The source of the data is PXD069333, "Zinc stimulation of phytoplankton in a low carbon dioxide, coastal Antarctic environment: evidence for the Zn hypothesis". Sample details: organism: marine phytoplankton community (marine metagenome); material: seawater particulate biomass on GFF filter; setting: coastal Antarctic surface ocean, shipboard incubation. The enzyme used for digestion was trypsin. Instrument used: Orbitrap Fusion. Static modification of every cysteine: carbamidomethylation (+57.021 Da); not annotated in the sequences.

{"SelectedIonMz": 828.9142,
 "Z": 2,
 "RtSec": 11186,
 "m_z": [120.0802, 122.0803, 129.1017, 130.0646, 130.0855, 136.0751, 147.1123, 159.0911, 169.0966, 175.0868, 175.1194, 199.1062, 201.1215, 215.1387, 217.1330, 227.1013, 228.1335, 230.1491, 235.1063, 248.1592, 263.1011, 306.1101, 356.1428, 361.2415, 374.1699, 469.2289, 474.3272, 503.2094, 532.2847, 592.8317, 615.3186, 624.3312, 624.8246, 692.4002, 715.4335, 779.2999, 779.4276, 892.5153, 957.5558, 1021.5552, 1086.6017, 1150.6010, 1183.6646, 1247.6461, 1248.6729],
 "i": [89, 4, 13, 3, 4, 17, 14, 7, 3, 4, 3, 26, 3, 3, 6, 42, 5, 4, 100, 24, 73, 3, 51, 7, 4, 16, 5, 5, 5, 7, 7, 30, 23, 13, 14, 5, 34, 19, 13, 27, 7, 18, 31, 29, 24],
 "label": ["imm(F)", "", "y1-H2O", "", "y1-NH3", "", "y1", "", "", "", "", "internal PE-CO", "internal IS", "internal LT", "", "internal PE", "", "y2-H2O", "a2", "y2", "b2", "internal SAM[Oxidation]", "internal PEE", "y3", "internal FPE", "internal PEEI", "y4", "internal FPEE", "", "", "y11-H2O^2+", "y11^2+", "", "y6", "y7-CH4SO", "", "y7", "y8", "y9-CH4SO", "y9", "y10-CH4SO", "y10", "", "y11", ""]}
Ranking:
#1 DFFPEEISAM[Oxidation]ILTK	0.99
PTMs: oxidation on M10 | Chemical formula: C76H117N15O24S | Mass error: +1.3 ppm | Order not shown by the fragments: D1-F2, A9-M10